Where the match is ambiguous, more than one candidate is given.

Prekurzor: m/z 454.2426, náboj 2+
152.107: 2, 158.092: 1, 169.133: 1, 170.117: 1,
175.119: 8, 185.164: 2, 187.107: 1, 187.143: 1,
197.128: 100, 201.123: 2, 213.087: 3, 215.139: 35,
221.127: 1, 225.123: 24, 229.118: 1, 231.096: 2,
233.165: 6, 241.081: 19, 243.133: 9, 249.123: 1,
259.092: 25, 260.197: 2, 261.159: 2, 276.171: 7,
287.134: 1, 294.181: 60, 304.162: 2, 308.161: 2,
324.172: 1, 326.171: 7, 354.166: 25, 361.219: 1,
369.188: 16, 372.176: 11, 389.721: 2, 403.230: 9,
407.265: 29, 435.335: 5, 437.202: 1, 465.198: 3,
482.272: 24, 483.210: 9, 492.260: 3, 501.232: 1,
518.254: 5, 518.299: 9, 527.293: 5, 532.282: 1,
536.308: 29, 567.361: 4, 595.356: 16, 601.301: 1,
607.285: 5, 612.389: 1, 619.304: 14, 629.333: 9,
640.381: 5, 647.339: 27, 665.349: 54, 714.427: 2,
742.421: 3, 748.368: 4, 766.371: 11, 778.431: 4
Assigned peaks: 294.181 is y2+; 407.265 is y3+; 536.308 is y4+; 665.349 is y5+; 778.431 is y6+; 389.721 is y6++; 243.133 is b2+; 372.176 is b3+; 276.171 is y2-H2O+; 518.299 is y4-H2O+; 647.339 is y5-H2O+; 324.172 is y5-H2O++; 225.123 is b2-H2O+; 354.166 is b3-H2O+; 483.210 is b4-H2O+; 215.139 is a2+; 231.096 is int. EE-CO; 233.165 is int. LF-CO; 241.081 is int. EE-H2O; 259.092 is int. EE; 261.159 is int. LF
Rank 1: ELEELFK
Est. probability: 99%
Modifications: none
Chemical formula: C42H66N8O14
Calculated monoisotopic mass: 906.4698 Da
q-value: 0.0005
Protein: Pyruvate carboxylase c-terminal domain (pycA, O67484)
Residues: 441-447
Species: Aquifex aeolicus
Residues the ladder does not order: F6-K7

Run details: Origin (species): Aquifex aeolicus. Recorded for this sample: strain: VF5; material: cells; medium: SME mineral medium with thiosulfate under H2/CO2; time: late exponential phase; extract: total protein extract (5% SDS), S-Trap digestion. The protein sample was treated with trypsin for digestion. Mass spectrometer Q Exactive, fragmentation HCD.